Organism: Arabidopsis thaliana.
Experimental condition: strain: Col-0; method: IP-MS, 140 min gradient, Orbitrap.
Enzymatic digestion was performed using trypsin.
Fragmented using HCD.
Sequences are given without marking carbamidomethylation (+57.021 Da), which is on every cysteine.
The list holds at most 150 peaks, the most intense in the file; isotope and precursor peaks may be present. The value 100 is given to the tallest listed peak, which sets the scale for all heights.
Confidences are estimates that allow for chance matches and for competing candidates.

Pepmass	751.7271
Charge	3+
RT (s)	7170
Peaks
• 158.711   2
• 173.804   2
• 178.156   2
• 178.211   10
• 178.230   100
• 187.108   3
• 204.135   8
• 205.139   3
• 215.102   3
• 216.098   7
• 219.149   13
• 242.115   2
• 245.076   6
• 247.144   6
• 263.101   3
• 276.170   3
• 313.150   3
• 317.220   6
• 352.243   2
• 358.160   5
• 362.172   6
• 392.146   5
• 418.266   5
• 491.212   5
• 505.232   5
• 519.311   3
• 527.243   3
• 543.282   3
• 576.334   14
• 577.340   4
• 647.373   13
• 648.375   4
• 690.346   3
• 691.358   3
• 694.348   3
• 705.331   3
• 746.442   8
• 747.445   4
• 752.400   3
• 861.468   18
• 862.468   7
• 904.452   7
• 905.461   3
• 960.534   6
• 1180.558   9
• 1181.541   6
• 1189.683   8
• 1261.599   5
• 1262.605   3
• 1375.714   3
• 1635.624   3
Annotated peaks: 861.468 -> y9 | 576.334 -> y6 | 219.149 -> a2 | 647.373 -> y7 | 1180.558 -> b10 | 204.135 -> y2 | 746.442 -> y8 | 862.468 -> y9 isotope | 247.144 -> b2 | 362.172 -> b3 | 317.220 -> y3 | 960.534 -> y10 | 491.212 -> b4 | 358.160 -> DEI internal | 392.146 -> FDE internal | 505.232 -> FDEI internal | 418.266 -> y4 | 648.375 -> y7 isotope | 577.340 -> y6 isotope | 747.445 -> y8 isotope | 187.108 -> y2-NH3 | 519.311 -> y5 | 205.139 -> y2 isotope
Best hit: VFDEIFKEGDLVDVAGTTIGK (high)
Elemental formula: C102H161N23O34
Theoretical neutral mass: 2252.1576 Da
Matched intensity: 43%
Backbone bonds with an ion: 13 of 20
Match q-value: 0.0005
Neutral mass: 2252.159 Da
Residues the ladder does not order: V1-F2, I5-D10, G20-K21